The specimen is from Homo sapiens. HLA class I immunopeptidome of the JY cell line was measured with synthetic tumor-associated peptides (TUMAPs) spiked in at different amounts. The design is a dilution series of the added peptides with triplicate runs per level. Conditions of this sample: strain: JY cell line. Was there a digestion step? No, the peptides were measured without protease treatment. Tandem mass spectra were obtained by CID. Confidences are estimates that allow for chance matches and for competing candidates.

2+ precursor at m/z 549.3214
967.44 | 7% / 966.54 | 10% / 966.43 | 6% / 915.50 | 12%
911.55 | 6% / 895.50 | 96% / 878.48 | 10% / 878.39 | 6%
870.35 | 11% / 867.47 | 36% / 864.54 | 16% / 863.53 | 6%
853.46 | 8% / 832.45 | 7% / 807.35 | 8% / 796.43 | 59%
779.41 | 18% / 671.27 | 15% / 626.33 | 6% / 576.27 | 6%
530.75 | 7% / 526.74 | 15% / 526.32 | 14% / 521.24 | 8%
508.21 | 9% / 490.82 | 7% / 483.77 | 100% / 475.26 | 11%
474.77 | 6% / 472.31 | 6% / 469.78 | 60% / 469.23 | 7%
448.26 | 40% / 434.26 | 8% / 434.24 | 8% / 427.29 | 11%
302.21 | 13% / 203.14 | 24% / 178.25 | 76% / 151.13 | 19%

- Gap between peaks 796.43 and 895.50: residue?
  Here the gap is 99.07, a match for valine (V) with its residue mass of 99.07.

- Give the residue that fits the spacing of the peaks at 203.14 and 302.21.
  The distance between the peaks is 99.07, which fits the residue mass of valine (V), 99.07.

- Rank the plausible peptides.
  WPKDVGIVAL (99%)

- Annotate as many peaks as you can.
    203.14 y2+
  302.21 y3+
  472.31 y5+
  911.55 y9+
  626.33 b5+
  796.43 b7+
  895.50 b8+
  448.26 b8++
  966.54 b9+
  483.77 b9++
  779.41 b7-NH3+
  878.48 b8-NH3+
  474.77 b9-H2O++
  475.26 b9-NH3++

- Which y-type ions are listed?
  y2, y3, y5 and y9.

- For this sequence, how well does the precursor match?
  That is an error of +0.2 ppm, since the calculated m/z is 549.3213.

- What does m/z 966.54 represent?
  The m/z 966.54 peak is b9+, meaning the first 9 residues (WPKDVGIVA), charge 1+.